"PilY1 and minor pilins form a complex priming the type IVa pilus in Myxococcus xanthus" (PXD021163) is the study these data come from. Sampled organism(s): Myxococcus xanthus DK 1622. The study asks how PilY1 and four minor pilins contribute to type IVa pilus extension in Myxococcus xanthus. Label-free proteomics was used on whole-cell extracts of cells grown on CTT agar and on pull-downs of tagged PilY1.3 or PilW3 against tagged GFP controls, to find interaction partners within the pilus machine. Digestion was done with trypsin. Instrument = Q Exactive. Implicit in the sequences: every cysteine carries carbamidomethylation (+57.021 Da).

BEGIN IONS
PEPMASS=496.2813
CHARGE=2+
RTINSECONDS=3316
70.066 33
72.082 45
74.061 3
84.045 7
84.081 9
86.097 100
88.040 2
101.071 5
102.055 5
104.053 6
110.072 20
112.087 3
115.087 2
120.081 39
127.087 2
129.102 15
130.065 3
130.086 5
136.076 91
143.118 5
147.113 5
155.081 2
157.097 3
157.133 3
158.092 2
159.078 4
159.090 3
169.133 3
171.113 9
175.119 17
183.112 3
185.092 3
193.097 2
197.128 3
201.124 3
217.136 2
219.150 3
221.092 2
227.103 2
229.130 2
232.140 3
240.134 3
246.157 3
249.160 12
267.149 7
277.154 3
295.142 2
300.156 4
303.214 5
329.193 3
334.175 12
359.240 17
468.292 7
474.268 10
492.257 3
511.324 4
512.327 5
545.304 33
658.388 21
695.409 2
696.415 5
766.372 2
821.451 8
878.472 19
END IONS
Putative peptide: LGYLADIAR [confident, 99%]
Mods: none; Calculated monoisotopic mass: 990.5498 Da; Error: -1.8 ppm; Explained intensity: 57%; Cleavages seen: 8 of 8; Precursor neutral mass: 990.548 Da; Order taken from the database: none
Labelled peaks: 86.10: imm L/I, 88.04: imm D, 112.09: imm R-17, 136.08: imm Y, 143.12: a2, 158.09: y1-17, 171.11: b2, 175.12: y1, 193.10: GY-28 internal, 221.09: GY internal, 229.13: y2-17, 246.16: y2, 249.16: YL-28 internal, 277.15: YL internal, 300.16: LAD internal, 334.18: b3, 359.24: y3, 474.27: y4, 545.30: y5, 658.39: y6, 821.45: y7, 878.47: y8